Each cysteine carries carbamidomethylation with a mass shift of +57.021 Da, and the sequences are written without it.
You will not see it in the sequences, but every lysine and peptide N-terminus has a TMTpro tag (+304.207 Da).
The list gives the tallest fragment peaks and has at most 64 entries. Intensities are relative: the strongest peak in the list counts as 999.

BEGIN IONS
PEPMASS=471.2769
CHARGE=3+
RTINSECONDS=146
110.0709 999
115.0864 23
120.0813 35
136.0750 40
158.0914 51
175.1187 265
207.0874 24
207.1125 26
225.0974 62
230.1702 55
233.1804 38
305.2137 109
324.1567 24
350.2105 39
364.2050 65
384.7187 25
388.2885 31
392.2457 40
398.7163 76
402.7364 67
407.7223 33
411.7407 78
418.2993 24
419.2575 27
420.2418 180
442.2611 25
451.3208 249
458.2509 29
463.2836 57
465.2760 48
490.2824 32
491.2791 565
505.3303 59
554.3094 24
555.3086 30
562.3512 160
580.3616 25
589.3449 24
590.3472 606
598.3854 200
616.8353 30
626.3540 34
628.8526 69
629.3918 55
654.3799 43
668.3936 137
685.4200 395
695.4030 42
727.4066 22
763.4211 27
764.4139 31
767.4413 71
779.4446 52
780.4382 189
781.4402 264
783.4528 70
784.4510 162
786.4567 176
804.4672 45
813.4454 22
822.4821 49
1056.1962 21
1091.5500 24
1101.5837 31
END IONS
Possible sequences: {"DAVHSFK": 0.99}
Mods: only the fixed ones
Calculated mass: 1410.8116 Da
Precursor error: -2.0 ppm
Cleavages seen: 6 of 6
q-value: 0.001
From protein: Phospholipase DDHD1 (DDHD1, Q8NEL9)
Order taken from the database: none
Annotation:
y1 +K: 451.32
y2 +F: 598.39
y3 +S: 685.42
y4 +H: 822.48
y4++: 411.74
b1 +D: 420.24
b2 +A: 491.28
b3 +V: 590.35
b4 +H: 727.41
b4++: 364.21
b5++ +S: 407.72
y3-NH3: 668.39
y4-H2O: 804.47
y4-H2O++: 402.74
b5-H2O++: 398.72
a1: 392.25
a2: 463.28
a3: 562.35
parent-H2O+++: 465.28
internal HS-H2O: 207.09
internal HS: 225.10
imm(H): 110.07
imm(F): 120.08
tag ion: 305.21

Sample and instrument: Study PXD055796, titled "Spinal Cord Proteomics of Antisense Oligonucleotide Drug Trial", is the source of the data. Source species: Homo sapiens. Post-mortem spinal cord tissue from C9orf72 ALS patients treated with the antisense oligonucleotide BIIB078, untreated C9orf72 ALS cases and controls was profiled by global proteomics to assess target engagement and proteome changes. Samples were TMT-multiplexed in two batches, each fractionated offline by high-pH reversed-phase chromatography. The sample: run type: fraction series; material: spinal cord tissue; extract: high-pH reversed-phase peptide fraction; fraction: 87. The protein sample was treated with trypsin for digestion. Mass spectrometer Orbitrap Astral, fragmentation HCD.